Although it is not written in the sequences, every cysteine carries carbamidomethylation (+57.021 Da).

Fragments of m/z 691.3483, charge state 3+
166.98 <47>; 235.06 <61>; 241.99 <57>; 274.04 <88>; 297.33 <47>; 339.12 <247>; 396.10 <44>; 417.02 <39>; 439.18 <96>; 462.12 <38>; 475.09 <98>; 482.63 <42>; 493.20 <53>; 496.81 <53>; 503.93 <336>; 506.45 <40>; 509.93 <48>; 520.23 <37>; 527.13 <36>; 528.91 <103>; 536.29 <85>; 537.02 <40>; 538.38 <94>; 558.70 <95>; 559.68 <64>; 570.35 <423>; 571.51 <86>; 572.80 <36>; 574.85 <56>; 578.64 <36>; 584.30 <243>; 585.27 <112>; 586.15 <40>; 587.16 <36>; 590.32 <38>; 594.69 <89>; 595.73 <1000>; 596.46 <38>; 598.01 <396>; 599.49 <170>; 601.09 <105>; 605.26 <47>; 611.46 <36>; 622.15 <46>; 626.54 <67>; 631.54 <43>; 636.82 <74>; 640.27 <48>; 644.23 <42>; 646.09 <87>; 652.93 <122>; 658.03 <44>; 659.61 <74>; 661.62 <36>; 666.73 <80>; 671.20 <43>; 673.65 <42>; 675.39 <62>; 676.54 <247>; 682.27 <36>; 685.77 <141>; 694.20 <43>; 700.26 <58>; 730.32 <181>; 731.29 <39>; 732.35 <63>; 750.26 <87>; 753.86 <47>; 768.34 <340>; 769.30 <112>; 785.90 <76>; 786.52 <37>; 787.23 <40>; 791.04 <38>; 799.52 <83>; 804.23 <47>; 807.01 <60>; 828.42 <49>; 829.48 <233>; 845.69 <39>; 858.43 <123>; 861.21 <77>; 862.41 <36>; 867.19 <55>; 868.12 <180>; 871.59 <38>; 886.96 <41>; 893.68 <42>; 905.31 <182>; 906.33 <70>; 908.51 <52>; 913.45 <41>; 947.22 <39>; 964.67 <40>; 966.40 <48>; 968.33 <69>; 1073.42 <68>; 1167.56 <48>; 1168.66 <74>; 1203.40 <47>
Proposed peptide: R[+10.0083]NDTVGDHPAQMQHK[+8.0142]PSK[+8.0142] (99%)
Monoisotopic mass: 2071.0228 Da; Matched intensity: 27%; Bond coverage: 10 of 17; Protein match: Consortin (CNST, Q6PJW8); Protein's organism: Homo sapiens
Identified fragments: 241.99: y2, 339.12: y3, 396.10: b3, 475.09: y4, 584.30: y10 2+, 598.01: y16 3+, 601.09: b11 2+, 652.93: y11 2+, 666.73: b12 2+, 750.26: b7-H2O, 768.34: b7, 769.30: b7 isotope, 799.52: b14 2+, 858.43: b15-H2O 2+, 905.31: b8, 906.33: b8 isotope, 1073.42: b10, 1167.56: y10

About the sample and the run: In terms of species, the sample is from Homo sapiens. Instrument = Orbitrap Fusion. MS2 resolution: low (0.5 m/z tolerance).